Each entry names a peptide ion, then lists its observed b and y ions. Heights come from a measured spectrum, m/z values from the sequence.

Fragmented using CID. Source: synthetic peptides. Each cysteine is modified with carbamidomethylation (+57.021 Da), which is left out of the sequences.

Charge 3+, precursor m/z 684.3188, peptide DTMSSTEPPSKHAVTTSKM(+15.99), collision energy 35
217.082 4 b2
292.141 1 y5++
294.148 1 y2
348.122 2 b3
377.194 1 y7++
381.180 3 y3
435.154 6 b4
445.724 4 y8++
482.228 5 y4
509.771 1 y9++
522.186 2 b5
553.287 1 y10++
581.258 1 b11++
583.276 16 y5
601.814 5 y11++
623.234 6 b6
650.340 100 y12++
714.861 7 y13++
734.840 18 b14++
752.277 7 b7
753.381 12 y7
765.385 19 y14++
785.364 3 b15++
808.901 54 y15++
835.888 8 b16++
849.329 1 b8
852.417 95 y16++
879.404 3 b17++
890.440 4 y8
917.937 36 y17++
943.452 29 b18++
946.382 1 b9
968.461 1 y18++
1018.535 1 y9
1033.414 1 b10
1105.567 1 y10
1161.509 1 b11
1202.620 1 y11
1298.568 1 b12
1299.673 1 y12
1369.605 1 b13
1468.674 1 b14
1670.769 1 b16

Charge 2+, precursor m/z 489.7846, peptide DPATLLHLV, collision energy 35
213.087 8 b2
231.170 11 y2
284.124 17 b3
348.226 2 y6++
368.229 21 y3
374.703 7 b7++
383.745 9 y7++
385.172 27 b4
431.245 97 b8++
481.313 100 y4
498.256 10 b5
594.397 39 y5
611.340 14 b6
695.445 31 y6
748.399 21 b7
766.482 13 y7
861.483 10 b8
863.535 1 y8

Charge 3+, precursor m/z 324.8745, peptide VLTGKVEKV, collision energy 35
118.086 1 y1
123.594 1 y2++
188.116 1 y3++
213.160 12 b2
237.650 2 y4++
246.181 1 y2
250.166 1 b5++
299.700 1 b6++
301.697 1 y5++
314.207 1 b3
330.208 1 y6++
375.224 1 y3
380.732 100 y7++
428.269 33 b8++
437.274 26 y8++
474.292 1 y4
499.324 1 b5
602.387 1 y5
659.409 1 y6
727.435 1 b7
760.456 1 y7

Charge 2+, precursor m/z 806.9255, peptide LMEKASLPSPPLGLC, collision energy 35
245.132 1 b2
292.133 1 y2
349.154 1 y3
374.174 1 b3
387.215 1 b7++
462.238 1 y4
479.257 1 b9++
502.269 2 b4
559.291 2 y5
573.307 4 b5
576.310 2 b11++
620.342 1 y12++
656.344 38 y6
660.339 10 b6
661.363 3 b13++
684.863 5 y13++
717.905 5 b14++
743.376 4 y7
750.383 5 y14++
773.423 88 b7
840.428 100 y8
870.475 3 b8
953.512 11 y9
957.507 20 b9
1040.544 5 y10
1054.560 1 b10
1111.582 3 y11
1151.613 1 b11
1239.677 2 y12
1264.697 4 b12
1321.718 1 b13
1368.719 1 y13
1434.802 4 b14

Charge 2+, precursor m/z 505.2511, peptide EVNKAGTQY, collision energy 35
182.081 84 y1
229.118 12 b2
236.132 1 b4++
271.650 1 b5++
310.140 33 y2
334.174 1 y6++
343.161 3 b3
350.685 6 b7++
391.196 30 y7++
411.187 21 y3
414.714 100 b8++
440.730 18 y8++
468.209 89 y4
471.256 18 b4
539.246 76 y5
542.293 8 b5
599.315 10 b6
667.341 33 y6
700.362 24 b7
781.384 42 y7
828.421 46 b8
880.452 4 y8

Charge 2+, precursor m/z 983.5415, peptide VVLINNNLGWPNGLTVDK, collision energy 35
312.228 1 b3
361.208 2 y3
425.312 1 b4
462.256 6 y4
515.272 1 y9++
539.355 1 b5
543.783 1 y10++
575.340 1 y5
600.325 1 y11++
632.361 4 y6
653.398 1 b6
657.346 1 y12++
714.367 1 y13++
746.404 2 y7
767.441 3 b7
771.389 1 y14++
827.931 5 y15++
843.457 100 y8
880.525 9 b8
884.473 6 y16++
934.007 1 y17++
937.547 4 b9
1029.536 14 y9
1086.558 32 y10
1123.626 25 b10
1199.642 7 y11
1220.679 1 b11
1313.685 5 y12
1334.722 2 b12
1391.743 1 b13
1427.728 5 y13
1504.827 3 b14
1541.771 11 y14
1605.875 1 b15
1654.855 1 y15
1704.943 2 b16
1767.939 1 y16
1819.970 1 b17

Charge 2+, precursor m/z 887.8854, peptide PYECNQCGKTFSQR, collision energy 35
261.123 8 b2
303.178 1 y2
390.166 39 b3
390.210 39 y3
412.225 2 y7++
492.240 2 y8++
537.278 31 y4
550.197 13 b4
556.269 19 y9++
569.226 4 b9++
613.291 9 y10++
619.750 2 b10++
638.326 87 y5
664.240 7 b5
693.284 55 b11++
693.306 55 y11++
757.827 64 y12++
766.421 15 y6
792.298 15 b6
800.830 5 b13++
823.442 100 y7
839.359 56 y13++
952.329 6 b7
983.473 60 y8
1009.350 1 b8
1111.531 23 y9
1137.445 40 b9
1225.574 18 y10
1238.493 8 b10
1385.561 38 b11
1385.605 38 y11
1472.593 1 b12
1514.647 9 y12
1600.652 11 b13
1677.711 1 y13

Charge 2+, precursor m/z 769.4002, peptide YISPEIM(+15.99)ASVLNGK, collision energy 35
277.155 7 b2
318.177 4 y3
344.703 1 y7++
364.187 12 b3
418.221 1 y8++
431.261 7 y4
461.239 1 b4
530.330 5 y5
539.284 2 y10++
587.810 100 y11++
590.282 4 b5
617.362 7 y6
631.326 99 y12++
687.869 4 y13++
688.399 10 y7
703.366 9 b6
835.434 16 y8
850.401 3 b7
921.439 4 b8
948.518 9 y9
1008.471 4 b9
1077.561 3 y10
1107.539 6 b10
1174.614 48 y11
1220.623 6 b11
1261.646 48 y12
1334.666 3 b12
1374.730 1 y13
1391.688 1 b13